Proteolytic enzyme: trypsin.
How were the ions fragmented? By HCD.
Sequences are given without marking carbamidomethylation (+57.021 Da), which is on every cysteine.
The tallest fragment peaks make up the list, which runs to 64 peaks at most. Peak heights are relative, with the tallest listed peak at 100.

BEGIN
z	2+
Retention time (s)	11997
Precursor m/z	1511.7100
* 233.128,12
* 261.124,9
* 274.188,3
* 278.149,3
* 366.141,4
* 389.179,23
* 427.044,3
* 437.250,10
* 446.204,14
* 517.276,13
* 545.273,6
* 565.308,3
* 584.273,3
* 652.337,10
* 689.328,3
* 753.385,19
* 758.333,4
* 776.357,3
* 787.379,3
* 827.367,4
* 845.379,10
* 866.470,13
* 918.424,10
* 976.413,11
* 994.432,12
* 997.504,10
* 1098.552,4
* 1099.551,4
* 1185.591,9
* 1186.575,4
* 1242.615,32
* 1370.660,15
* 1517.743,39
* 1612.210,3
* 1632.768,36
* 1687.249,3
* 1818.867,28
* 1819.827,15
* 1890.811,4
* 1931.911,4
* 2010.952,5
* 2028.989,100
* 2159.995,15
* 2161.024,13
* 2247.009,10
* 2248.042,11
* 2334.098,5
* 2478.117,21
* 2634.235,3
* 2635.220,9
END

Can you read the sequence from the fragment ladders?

The 2+ precursor at m/z 1511.7100 corresponds to a neutral mass of 3021.405 Da.

Beginning at water plus a proton (19.018), read the y ions from the C-terminus:
y2 274.188: +255.170 = a gap consistent with R + V
y3 437.250: +163.062 = Y
y4 565.308: +128.058 = Q
y5 652.337: +87.029 = S
y6 753.385: +101.048 = T
y7 866.470: +113.085 = L/I
y8 997.504: +131.034 = M
y9 1098.552: +101.048 = T
y10 1185.591: +87.039 = S
y11 1242.615: +57.024 = G
y12 1370.660: +128.045 = Q
y13 1517.743: +147.083 = F
y14 1632.768: +115.025 = D
y15 1818.867: +186.099 = W
y17 2028.989: +210.122 = a gap consistent with L/I + P
y ion 2334.098: +305.109 = an unread stretch
y ion 2634.235: +300.137 = a gap consistent with H + Y, or N + W
From the last y ion up to MH+: 388.18 = an unread stretch

b ladder (N-terminus first), start = proton (1.007):
b2 261.124: +260.117 = a gap consistent with L/I + M(+15.99), or P + Y
b3 389.179: +128.055 = Q
b4 446.204: +57.025 = G
b5 545.273: +99.069 = V
b7 689.328: +144.055 = a gap consistent with G + S
b8 776.357: +87.029 = S
b10 994.432: +218.075 = a gap consistent with A + M(+15.99), or M + S

So far the sequence reads [260.117 Da]QGV[144.055 Da]S[218.075 Da][210.122 Da]WDFQGSTMLTSQY[255.170 Da], with masses in place of the unread parts. Mass does not tell L from I, so L stands for either.

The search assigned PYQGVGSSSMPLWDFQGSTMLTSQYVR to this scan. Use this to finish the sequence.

PY accounts for the 260.117 gap (calc. 260.116).
GS accounts for the 144.055 gap (calc. 144.053).
SM accounts for the 218.075 gap (calc. 218.073).
PL accounts for the 210.122 gap (calc. 210.137).
VR accounts for the 255.170 gap (calc. 255.170).
Its calculated mass is 3021.400 Da, and the precursor gives 3021.405.

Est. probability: 99%
Fragment annotation: 2028.989: y17, 1517.743: y13, 1632.768: y14, 1242.615: y11, 1818.867: y15, 389.179: b3, 2478.117: y22, 753.385: y6, 1819.827: b17-18, 2159.995: y18, 1370.660: y12, 446.204: b4, 866.470: y7, 517.276: a5, 233.128: a2, 994.432: b10, 976.413: b10-18, 437.250: y3, 845.379: b9-18, 997.504: y8, 652.337: y5, 2635.220: y24+i, 1185.591: y10, 261.124: b2, 545.273: b5, 2010.952: y17-18, 2334.098: y20, 1186.575: b12-18, 758.333: b8-18, 1931.911: y16, 1099.551: y9+i, 1098.552: y9, 776.357: b8, 2634.235: y24, 565.308: y4, 689.328: b7, 787.379: int(PLWDFQ), 584.273: b6-18, 274.188: y2